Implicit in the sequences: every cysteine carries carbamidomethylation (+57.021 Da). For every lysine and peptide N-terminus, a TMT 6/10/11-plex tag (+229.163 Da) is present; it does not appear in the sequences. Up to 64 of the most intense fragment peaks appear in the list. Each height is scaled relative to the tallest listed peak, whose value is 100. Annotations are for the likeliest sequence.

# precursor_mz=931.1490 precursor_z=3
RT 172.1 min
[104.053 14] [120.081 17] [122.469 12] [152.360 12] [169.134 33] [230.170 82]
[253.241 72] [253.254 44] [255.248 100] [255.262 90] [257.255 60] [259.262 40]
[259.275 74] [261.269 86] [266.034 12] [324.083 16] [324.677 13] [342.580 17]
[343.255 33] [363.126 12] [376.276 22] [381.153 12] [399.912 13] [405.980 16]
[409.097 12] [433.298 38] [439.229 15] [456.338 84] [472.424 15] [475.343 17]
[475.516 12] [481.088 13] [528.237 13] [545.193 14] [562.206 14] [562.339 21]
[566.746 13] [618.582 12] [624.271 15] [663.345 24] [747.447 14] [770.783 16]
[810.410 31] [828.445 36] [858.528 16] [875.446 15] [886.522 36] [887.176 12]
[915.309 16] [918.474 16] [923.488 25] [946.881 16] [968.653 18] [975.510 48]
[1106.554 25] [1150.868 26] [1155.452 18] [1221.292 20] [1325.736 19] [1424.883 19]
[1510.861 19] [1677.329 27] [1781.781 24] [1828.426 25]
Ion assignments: y1 +K = 376.276; y2 +G = 433.298; y3 +E = 562.339; y6 +PVQ = 886.522; b1 +L = 343.255; b2 +I = 456.338; b5 +PCD = 828.445; b6 +F = 975.510; b7 +M = 1106.554; int(QNPV) = 439.229; imm(M) = 104.053; imm(F) = 120.081; intact tag = 230.170
Interpretation: LIPCDFMMPVETQNPVQEGK
Posterior probability: 90%
Calculated mass: 2790.4160 Da | Precursor mass error: +3.3 ppm | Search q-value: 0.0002 | Protein's organism: Mytilus galloprovincialis | Order taken from the database: P3-D5, M8-N14, P15-Q17

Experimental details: The sample was taken from Mytilus galloprovincialis. Proteins were cut into peptides with trypsin. The peptides were measured on LTQ Orbitrap Elite.